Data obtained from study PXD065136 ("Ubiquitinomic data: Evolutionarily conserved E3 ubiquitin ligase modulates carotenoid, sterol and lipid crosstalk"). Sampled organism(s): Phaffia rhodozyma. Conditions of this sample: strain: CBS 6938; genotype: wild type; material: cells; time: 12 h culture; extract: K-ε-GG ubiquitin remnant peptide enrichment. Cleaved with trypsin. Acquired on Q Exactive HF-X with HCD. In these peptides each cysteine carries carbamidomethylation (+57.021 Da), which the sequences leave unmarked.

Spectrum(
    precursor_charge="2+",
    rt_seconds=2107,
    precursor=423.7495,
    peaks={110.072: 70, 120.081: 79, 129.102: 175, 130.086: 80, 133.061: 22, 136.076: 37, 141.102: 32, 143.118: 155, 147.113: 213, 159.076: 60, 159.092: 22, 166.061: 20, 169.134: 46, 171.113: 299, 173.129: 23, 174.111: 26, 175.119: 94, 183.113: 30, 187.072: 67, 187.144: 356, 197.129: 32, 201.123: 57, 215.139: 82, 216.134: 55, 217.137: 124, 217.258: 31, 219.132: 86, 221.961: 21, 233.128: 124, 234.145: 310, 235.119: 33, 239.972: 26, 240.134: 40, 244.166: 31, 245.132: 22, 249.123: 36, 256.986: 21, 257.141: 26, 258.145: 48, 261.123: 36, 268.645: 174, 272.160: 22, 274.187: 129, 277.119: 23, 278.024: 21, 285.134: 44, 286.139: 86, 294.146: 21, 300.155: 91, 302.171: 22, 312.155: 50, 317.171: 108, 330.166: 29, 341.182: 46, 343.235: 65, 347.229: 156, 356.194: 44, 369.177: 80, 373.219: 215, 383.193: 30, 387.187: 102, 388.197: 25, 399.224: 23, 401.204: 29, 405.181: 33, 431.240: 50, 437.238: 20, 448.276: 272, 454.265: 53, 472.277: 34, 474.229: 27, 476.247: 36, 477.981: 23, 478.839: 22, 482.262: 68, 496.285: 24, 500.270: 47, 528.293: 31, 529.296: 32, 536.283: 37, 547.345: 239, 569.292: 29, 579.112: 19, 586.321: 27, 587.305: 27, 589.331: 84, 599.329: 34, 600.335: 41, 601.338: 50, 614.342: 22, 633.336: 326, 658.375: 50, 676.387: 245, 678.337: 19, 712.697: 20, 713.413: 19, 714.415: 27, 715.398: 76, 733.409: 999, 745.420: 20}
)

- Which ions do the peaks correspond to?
  147.113	y1
234.145	y2
347.229	y3
448.276	y4
547.345	y5
676.387	y6
733.409	y7
171.113	b2
300.155	b3
399.224	b4
500.270	b5
129.102	y1-H2O
130.086	y1-NH3
216.134	y2-H2O
658.375	y6-H2O
715.398	y7-H2O
482.262	b5-H2O
143.118	a2
272.160	a3
472.277	a5
159.076	internal GE-CO
173.129	internal VT-CO
183.113	internal VT-H2O
187.072	internal GE
187.144	internal TL-CO
197.129	internal TL-H2O
201.123	internal VT
215.139	internal TL
286.139	internal GEV
302.171	internal TLS
312.155	internal EVT-H2O
330.166	internal EVT
387.187	internal GEVT

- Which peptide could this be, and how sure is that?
  LGEVTLSK
Est. probability: 0.99

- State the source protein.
  Fructose-bisphosphate aldolase (A0A0F7SJ72), residues 338 to 345.